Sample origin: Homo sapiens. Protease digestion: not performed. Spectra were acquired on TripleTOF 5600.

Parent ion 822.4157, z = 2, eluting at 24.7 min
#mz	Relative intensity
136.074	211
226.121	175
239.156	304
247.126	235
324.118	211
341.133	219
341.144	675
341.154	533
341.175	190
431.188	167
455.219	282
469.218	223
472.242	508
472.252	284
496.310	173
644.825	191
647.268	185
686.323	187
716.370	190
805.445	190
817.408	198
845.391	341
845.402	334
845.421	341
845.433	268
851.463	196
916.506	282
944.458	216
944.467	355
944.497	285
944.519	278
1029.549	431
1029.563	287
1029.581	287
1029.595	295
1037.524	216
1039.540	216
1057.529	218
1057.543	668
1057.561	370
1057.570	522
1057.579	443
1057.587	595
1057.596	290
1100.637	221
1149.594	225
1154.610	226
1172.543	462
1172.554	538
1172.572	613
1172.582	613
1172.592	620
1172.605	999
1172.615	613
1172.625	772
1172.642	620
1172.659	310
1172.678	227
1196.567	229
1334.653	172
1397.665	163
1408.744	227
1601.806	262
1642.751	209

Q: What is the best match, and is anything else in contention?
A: ESIRETEVIDPQDL
Posterior probability: 99%

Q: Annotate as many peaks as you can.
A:
- 247.126: y2
- 455.219: y4-17
- 472.242: y4
- 716.370: b6
- 817.408: a7
- 845.402: b7
- 944.467: b8
- 1029.549: y9
- 1029.563: a9
- 1039.540: b9-18
- 1057.561: b9
- 1154.610: b10-18
- 1172.582: b10
- 1397.665: b12